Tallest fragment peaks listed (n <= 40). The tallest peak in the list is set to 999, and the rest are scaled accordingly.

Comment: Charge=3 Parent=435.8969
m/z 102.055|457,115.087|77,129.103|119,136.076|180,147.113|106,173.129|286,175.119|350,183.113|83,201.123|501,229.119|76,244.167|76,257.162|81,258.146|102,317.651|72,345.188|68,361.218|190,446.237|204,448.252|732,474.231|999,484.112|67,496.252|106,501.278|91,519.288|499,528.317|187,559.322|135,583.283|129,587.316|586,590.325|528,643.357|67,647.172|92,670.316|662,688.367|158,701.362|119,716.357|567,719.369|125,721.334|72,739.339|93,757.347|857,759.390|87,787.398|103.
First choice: RTSELEAASSVR
ID confidence: 0.99
Also possible: -
Formula: C52H92N18O21 | Cleavages seen: 8 of 11 | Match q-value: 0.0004 | Protein match: Titin (Ttn, A2ASS6) | Stretches of unproven order: R1-S3, S10-V11
Peak identities:
Imm-E	102.06
y(1)+	175.12
y(2)-NH3+	257.16
b(3)+	345.19
y(3)+	361.22
a(4)+	446.24
y(4)+	448.25
b(4)+	474.23
y(5)-H2O+	501.28
y(5)+	519.29
a(5)+	559.32
b(5)+	587.32
y(6)+	590.33
a(6)+	688.37
y(7)-H2O+	701.36
b(6)+	716.36
y(7)+	719.37
b(7)+	787.40

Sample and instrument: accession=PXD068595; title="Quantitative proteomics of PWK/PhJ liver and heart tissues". The sample comes from Mus musculus. Sample details: strain: PWK/PhJ; material: heart. enzyme=trypsin. Tandem mass spectra were obtained on Orbitrap Exploris 480 by means of HCD fragmentation.